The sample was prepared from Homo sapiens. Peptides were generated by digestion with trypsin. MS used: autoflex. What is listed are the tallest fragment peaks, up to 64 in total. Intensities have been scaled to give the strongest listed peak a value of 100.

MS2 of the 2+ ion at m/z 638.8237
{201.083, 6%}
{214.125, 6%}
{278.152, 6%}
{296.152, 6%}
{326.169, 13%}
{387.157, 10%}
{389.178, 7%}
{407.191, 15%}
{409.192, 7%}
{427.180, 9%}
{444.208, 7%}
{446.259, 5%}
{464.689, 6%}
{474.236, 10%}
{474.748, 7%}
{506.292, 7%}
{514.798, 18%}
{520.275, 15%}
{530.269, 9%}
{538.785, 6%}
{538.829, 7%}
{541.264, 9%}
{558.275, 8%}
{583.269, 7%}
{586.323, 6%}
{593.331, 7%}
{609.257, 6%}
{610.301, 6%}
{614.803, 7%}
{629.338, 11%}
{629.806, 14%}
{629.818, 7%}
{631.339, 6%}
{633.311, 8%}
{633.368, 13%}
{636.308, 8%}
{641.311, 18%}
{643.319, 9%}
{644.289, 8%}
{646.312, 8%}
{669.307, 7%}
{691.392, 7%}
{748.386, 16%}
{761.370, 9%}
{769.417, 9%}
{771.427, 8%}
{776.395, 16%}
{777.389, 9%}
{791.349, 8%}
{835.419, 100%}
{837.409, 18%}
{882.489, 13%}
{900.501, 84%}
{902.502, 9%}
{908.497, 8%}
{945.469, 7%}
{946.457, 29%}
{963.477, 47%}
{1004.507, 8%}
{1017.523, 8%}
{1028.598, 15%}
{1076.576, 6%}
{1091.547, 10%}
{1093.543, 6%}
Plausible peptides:
- EALQSDLLEMK [near certain, 99%]
Modified residues: none
Molecular formula: C54H93N13O20S
Error: -4.1 ppm
Matched intensity: 38%
Bonds covered: 8 of 10
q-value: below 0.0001
Species: Homo sapiens
Order taken from the database: E1-A2, M10-K11
Assigned peaks:
* 201.083 = b_2
* 278.152 = y_2
* 389.178 = y_3-H2O
* 407.191 = y_3
* 444.208 = internal-LQSD
* 520.275 = y_4
* 530.269 = y_9-NH3^2
* 538.785 = y_9^2
* 629.818 = precursor-H2O^2
* 633.368 = y_5
* 644.289 = b_6
* 748.386 = y_6
* 835.419 = y_7
* 945.469 = y_8-H2O
* 946.457 = y_8-NH3
* 963.477 = y_8
* 1076.576 = y_9